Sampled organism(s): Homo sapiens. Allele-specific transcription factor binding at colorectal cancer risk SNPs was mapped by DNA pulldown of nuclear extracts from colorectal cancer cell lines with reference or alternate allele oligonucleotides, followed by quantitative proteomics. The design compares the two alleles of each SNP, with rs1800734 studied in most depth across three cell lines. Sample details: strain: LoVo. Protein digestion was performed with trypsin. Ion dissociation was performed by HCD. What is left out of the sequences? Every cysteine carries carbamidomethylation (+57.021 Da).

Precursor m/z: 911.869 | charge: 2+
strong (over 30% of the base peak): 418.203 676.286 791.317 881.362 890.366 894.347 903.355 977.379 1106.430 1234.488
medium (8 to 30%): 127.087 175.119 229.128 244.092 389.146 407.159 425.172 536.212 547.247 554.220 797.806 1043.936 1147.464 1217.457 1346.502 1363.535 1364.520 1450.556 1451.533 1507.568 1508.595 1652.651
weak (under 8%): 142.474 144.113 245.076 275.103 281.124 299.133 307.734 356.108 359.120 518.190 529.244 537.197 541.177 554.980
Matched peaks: 903.355 parent-NH3++; 977.379 y9; 1106.430 y10; 791.317 y7; 418.203 y4; 1234.488 y11; 676.286 y6; 547.247 y5; 1363.535 y12; 797.806 y15++; 1217.457 y11-NH3; 175.119 y1; 244.092 int(EGG); 1507.568 y14; 1147.464 b11; 1346.502 y12-NH3; 1450.556 y13; 229.128 b2; 299.133 b3-NH3; 529.244 y5-H2O; 245.076 int(ED); 144.113 a1
Top hit: [Carbamyl]-KGSGSEQEGEDEEGGER - 99%
Molecular formula: C68H107N23O36
Explained intensity: 65%
Bonds covered: 12 of 16
Protein match: RNA polymerase-associated protein CTR9 homolog (CTR9, Q6PD62)
Stretches of unproven order: K1-G2, G9-E10, G14-E16